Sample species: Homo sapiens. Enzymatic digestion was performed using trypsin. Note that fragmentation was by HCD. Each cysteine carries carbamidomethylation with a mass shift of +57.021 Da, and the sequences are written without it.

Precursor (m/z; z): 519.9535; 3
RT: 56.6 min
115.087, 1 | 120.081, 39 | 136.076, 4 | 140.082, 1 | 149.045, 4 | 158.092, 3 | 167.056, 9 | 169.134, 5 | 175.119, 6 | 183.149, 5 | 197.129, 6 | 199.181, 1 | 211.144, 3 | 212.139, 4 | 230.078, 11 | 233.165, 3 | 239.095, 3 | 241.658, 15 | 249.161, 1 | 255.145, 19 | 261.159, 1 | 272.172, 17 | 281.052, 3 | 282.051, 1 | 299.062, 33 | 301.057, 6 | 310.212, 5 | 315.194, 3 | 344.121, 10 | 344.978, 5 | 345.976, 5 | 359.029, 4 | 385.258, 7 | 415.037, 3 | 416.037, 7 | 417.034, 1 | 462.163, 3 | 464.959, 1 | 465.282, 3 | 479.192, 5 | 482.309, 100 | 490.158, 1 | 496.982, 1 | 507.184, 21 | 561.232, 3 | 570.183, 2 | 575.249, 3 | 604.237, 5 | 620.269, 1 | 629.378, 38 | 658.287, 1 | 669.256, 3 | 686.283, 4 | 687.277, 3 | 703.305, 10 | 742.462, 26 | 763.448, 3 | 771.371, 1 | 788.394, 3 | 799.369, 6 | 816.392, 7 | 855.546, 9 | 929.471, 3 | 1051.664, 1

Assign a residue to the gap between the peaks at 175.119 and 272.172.
With a residue mass of 97.053, proline (P) matches the gap of 97.053.

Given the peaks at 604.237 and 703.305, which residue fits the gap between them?
The two peaks differ by 99.068; this matches valine (V), residue mass 99.068.

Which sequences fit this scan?
NDNYPVILFPLPR [very high]

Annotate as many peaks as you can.
ion	m/z
y4	482.309
imm F	120.081
y5	629.378
y6	742.462
b4	507.184
y2-NH3	255.145
y2	272.172
y4^2	241.658
b2	230.078
b6	703.305
b3	344.121
y7	855.546
b7	816.392
y3	385.258
b7-NH3	799.369
y1	175.119
int(PV)	197.129
int(PVI)	310.212
int(PL-CO)	183.149
a4	479.192
b5	604.237
int(PV-CO)	169.134
imm Y	136.076
b6-NH3	686.283
int(PL)	211.144
int(LF-CO)	233.165
y4-NH3	465.282
y5^2	315.194
y1-NH3	158.092
b8	929.471
a7	788.394
b4-NH3	490.158
int(LF)	261.159
y9	1051.664

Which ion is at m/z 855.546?
What appears at m/z 855.546 is y7, namely the last 7 residues (ILFPLPR), charge 1+.